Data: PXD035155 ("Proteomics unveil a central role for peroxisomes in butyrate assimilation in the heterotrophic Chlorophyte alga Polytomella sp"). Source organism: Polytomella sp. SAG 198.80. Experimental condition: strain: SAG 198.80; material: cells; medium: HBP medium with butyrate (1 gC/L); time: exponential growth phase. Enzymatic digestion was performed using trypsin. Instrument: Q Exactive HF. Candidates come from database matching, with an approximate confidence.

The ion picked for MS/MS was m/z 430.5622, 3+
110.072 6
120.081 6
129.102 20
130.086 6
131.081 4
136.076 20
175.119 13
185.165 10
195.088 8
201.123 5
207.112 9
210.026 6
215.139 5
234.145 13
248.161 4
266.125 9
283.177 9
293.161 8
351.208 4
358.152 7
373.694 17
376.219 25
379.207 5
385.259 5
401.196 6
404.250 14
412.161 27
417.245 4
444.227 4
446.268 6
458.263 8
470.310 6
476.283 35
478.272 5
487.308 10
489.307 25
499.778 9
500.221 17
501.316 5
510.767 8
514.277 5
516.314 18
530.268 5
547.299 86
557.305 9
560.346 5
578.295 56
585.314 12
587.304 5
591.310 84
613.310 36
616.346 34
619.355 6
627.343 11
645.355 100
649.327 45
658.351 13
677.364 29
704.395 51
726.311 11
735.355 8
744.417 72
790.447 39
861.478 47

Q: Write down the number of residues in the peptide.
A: The peptide is 12 residues long.

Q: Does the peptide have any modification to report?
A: Yes. What should be reported: propionamide on C8.

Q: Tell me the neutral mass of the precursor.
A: Computed: 1288.665 Da. Method: (m/z − 1.00728) × 3.

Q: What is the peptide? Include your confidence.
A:
1) AYGHALVC[+71.0371]GLSK (0.90)

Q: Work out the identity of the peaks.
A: Imm-H (110.072); y1-H2O+ (129.102); y1-NH3+ (130.086); Imm-Y (136.076); a2+ (207.112); y2+ (234.145); int. GHA (266.125); int. YGH (358.152); int. GHAL (379.207); y4+ (404.250); int. LVC[+71.0371]G (444.227); y9++ (499.778); b5+ (500.221); y5+ (578.295); a6+ (585.314); b6+ (613.310); y6+ (677.364); y7+ (790.447); y8+ (861.478)

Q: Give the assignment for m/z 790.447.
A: m/z 790.447, ion y7+, the last 7 residues (LVCGLSK), charge 1+.

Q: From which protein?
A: 60S ribosomal protein L27 (PPAR00522_LOCUS6452, A0A7S0YD97, Polytomella parva), residues 36 to 47.

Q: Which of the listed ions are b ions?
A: b5 and b6.